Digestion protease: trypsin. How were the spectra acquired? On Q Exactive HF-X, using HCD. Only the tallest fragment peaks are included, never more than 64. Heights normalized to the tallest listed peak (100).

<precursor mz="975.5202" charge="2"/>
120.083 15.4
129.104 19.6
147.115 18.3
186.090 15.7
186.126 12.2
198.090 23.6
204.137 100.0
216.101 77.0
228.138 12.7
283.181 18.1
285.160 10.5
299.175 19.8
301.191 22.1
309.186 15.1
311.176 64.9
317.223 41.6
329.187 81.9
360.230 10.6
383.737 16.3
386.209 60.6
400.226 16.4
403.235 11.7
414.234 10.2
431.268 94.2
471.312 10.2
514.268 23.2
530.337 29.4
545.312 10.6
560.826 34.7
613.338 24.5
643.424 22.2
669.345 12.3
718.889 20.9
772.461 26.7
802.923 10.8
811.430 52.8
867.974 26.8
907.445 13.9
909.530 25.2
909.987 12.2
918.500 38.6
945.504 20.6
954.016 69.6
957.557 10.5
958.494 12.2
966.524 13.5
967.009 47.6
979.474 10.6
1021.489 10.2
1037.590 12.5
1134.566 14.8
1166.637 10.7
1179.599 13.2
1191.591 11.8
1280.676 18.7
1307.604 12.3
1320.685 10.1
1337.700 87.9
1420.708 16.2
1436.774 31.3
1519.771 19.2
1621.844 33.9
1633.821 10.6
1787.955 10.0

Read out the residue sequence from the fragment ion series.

A precursor at m/z 975.5202 with charge 2+ means a neutral mass of 1949.026 Da.

y ions in order from the C-terminus, measured from water plus a proton (19.018):
y1 147.115: +128.097 = K
y2 204.137: +57.022 = G
y3 317.223: +113.086 = L/I
y4 431.268: +114.045 = N
y5 530.337: +99.069 = V
y6 643.424: +113.087 = L/I
y7 772.461: +129.037 = E
y8 909.530: +137.069 = H
y9 1037.590: +128.060 = Q
y10 1166.637: +129.047 = E
y11 1280.676: +114.039 = N
y12 1337.700: +57.024 = G
y13 1436.774: +99.074 = V
y15 1621.844: +185.070 = a gap, perhaps A + N, or G + Q
Taking the last y ion from MH+ leaves 328.19 = a stretch that the mass alone does not identify

From the N-terminus, the b series, with one proton (1.007) as its origin:
b2 216.101: +215.094 = a gap, perhaps N + T, or Q + S
b3 329.187: +113.086 = L/I
b4 386.209: +57.022 = G
b5 514.268: +128.059 = Q
b6 613.338: +99.070 = V
b? 1307.604: +694.266 = a stretch that the mass alone does not identify
b? 1519.771: +212.167 = a gap, perhaps L/I + V
b? 1633.821: +114.050 = N
The last b ion falls 298.20 short of MH+ minus water, which corresponds to a stretch that the mass alone does not identify

That gives [215.094]LGQVGNEQHELVNLGK; these steps do not settle the rest. Each L may be isoleucine.

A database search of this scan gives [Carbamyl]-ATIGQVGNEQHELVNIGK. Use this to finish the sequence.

- [Carbamyl]-AT: calculated 215.091, observed 215.094
The whole peptide comes to 1948.997 Da, against 1949.026 measured.

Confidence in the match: strong
Assigned peaks: 129.104 -> y1-H2O, 147.115 -> y1, 186.090 -> int. GQ, 186.126 -> y2-H2O, 198.090 -> b2-H2O, 204.137 -> y2, 216.101 -> b2, 228.138 -> int. QV, 285.160 -> int. GQV, 299.175 -> int. IGQ, 301.191 -> a3, 311.176 -> b3-H2O, 317.223 -> y3, 329.187 -> b3, 386.209 -> b4, 400.226 -> int. TIGQ, 431.268 -> y4, 514.268 -> b5, 530.337 -> y5, 613.338 -> b6, 643.424 -> y6, 718.889 -> y13^2, 772.461 -> y7, 802.923 -> y15-NH3^2, 811.430 -> y15^2, 867.974 -> y16^2, 909.530 -> y8, 909.987 -> y17-NH3^2, 918.500 -> y17^2, 966.524 -> parent-H2O^2, 967.009 -> parent-NH3^2, 1037.590 -> y9, 1166.637 -> y10, 1280.676 -> y11, 1307.604 -> b12, 1320.685 -> y12-NH3, 1337.700 -> y12, 1420.708 -> b13, 1436.774 -> y13, 1519.771 -> b14, 1621.844 -> y15, 1633.821 -> b15